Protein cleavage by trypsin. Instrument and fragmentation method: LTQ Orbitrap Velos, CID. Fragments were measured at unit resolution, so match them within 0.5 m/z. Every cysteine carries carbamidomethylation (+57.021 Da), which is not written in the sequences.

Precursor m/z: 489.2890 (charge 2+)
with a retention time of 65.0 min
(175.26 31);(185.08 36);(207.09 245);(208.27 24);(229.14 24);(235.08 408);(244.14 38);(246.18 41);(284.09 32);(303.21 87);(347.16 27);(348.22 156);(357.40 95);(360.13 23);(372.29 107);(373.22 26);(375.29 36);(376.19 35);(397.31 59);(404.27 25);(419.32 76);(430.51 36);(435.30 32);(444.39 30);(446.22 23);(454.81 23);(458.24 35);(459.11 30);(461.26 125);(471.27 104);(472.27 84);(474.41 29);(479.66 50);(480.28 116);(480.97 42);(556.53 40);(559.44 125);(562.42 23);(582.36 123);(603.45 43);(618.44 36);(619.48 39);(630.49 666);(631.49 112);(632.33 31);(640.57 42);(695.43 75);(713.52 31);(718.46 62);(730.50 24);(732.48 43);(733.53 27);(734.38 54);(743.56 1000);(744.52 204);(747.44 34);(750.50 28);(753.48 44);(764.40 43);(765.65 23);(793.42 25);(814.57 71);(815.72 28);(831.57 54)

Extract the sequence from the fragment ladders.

Neutral precursor mass: 976.563 Da, from m/z 489.2890 at charge 2+.

y ions: C-terminus first, starting mass water plus a proton (19.018):
y2 246.18: +227.16 = a gap that may be A + R, or K/Q + V, or L/I + N (this step gives no order)
y ion 559.44: +313.26 = a gap of unknown composition
y ion 630.49: +71.05 = A
y ion 743.56: +113.07 = L/I
y ion 814.57: +71.01 = A
Going from the last y ion to the whole peptide (MH+): 163.00 = Y

The b series goes from the N-terminus, and its starting value is a proton (1.007):
b2 235.08: +234.07 = a gap that may be A + Y, or F + S, or H + P, or M(+15.99) + S (this step gives no order)
b3 348.22: +113.14 = L/I
b4 419.32: +71.10 = A
b6 619.48: +200.16 = a gap that may be A + E, or L/I + S, or T + V (this step gives no order)
b7 732.48: +113.00 = L/I
b8 831.57: +99.09 = V
Mass difference, last b ion to MH+ minus H2O: 127.99 = K/Q

Reading, N- to C-terminus: YALA[200.16 Da]LV(K/Q) (unresolved stretches are given as masses). Mass does not tell L from I, so L stands for either.

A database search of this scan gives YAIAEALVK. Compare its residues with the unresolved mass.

200.16 = EA (calculated 200.080)
The whole peptide comes to 976.559 Da, against 976.563 measured.

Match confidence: 0.99
Annotated peaks: 207.09 a2, 235.08 b2, 246.18 y2, 348.22 b3, 372.29 y7^2, 419.32 b4, 480.28 precursor-H2O^2, 559.44 y5, 619.48 b6, 630.49 y6, 631.49 y6 iso1, 732.48 b7, 733.53 b7 iso1, 743.56 y7, 744.52 y7 iso1, 814.57 y8, 815.72 y8 iso1, 831.57 b8